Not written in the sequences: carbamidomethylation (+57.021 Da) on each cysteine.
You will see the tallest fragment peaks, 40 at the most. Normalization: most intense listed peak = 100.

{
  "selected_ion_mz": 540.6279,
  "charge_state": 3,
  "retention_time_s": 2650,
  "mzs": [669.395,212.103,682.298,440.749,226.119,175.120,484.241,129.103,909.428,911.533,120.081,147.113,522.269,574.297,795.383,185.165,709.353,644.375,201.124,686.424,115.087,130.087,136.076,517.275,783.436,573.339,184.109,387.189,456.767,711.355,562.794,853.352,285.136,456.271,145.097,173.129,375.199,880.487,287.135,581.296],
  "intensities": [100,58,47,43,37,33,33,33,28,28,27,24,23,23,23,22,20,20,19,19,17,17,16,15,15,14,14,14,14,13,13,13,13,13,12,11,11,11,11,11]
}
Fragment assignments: 669.395 is y7-NH3 | 484.241 is b4 | 129.103 is y1-H2O | 911.533 is y9 | 147.113 is y1 | 709.353 is b6 | 686.424 is y7 | 130.087 is y1-NH3 | 573.339 is y6 | 387.189 is b3 | 456.271 is y9^2 | 581.296 is b5
Leading candidate: KEEPPQPQLANGALK
ID confidence: almost certain
Formula: C71H118N20O23; Backbone bonds with an ion: 7 of 14; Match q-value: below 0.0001; From protein: GEL complex subunit OPTI (RAB5IF, Q9BUV8); Position in protein: 7-21; Taxon: Homo sapiens; Residues the ladder does not order: K1-E3, P7-Q8, A10-L14

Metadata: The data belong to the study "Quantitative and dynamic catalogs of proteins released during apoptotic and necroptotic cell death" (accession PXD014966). Source organism: Homo sapiens. Conditions of this sample: time: 7 h; method: label-free. Digestion was done with trypsin. Ion dissociation was performed by HCD.